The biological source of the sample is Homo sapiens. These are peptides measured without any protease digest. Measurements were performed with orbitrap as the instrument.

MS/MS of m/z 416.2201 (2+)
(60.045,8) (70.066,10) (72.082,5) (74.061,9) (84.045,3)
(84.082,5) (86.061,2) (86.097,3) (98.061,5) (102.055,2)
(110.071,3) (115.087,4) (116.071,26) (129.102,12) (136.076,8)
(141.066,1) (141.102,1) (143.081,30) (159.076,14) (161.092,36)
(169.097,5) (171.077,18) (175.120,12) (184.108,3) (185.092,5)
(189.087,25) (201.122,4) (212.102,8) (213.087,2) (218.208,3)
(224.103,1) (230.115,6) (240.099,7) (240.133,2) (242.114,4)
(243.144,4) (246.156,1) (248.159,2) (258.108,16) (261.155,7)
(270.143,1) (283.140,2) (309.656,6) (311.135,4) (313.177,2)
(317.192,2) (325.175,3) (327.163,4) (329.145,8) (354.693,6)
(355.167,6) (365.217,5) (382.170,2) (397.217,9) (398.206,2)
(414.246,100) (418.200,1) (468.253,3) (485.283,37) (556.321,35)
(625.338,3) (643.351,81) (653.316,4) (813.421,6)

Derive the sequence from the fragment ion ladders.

In neutral form, the 2+ precursor at m/z 416.2201 has a mass of 830.426 Da.

y ladder, starting at 19.018 for water plus a proton, read from the C-terminus:
y1 175.120: +156.102 = R
y2 246.156: +71.036 = A
y3 317.192: +71.036 = A
y4 414.246: +97.054 = P
y5 485.283: +71.037 = A
y6 556.321: +71.038 = A
y7 643.351: +87.030 = S
From the end of the y ladder to the whole peptide (MH+): 188.08 = perhaps G + M, or S + T (order unknown)

Together the steps give <gap 188.08>SAAPAAR, with each open stretch written as its mass.

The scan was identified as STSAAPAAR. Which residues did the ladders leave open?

ST weighs 188.080, for the gap of 188.08.
Its calculated mass is 830.425 Da, and the precursor gives 830.426.

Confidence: very high
Identified fragments: a1 = 60.045 | Imm-P = 70.066 | Imm-T = 74.061 | internal AA-28 = 115.087 | internal SA-18 = 141.066 | internal AP-28 = 141.102 | internal AA = 143.081 | internal SA = 159.076 | a2 = 161.092 | internal AP = 169.097 | b2-18 = 171.077 | y1 = 175.120 | b2 = 189.087 | internal SAA-18 = 212.102 | internal SAA = 230.115 | internal AAP = 240.133 | y5^2+ = 243.144 | y2 = 246.156 | b3-18 = 258.108 | y7-18^2+ = 313.177 | y3 = 317.192 | b4-18 = 329.145 | y4-17 = 397.217 | y4 = 414.246 | y5-17 = 468.253 | y5 = 485.283 | y6 = 556.321 | y7-18 = 625.338 | y7 = 643.351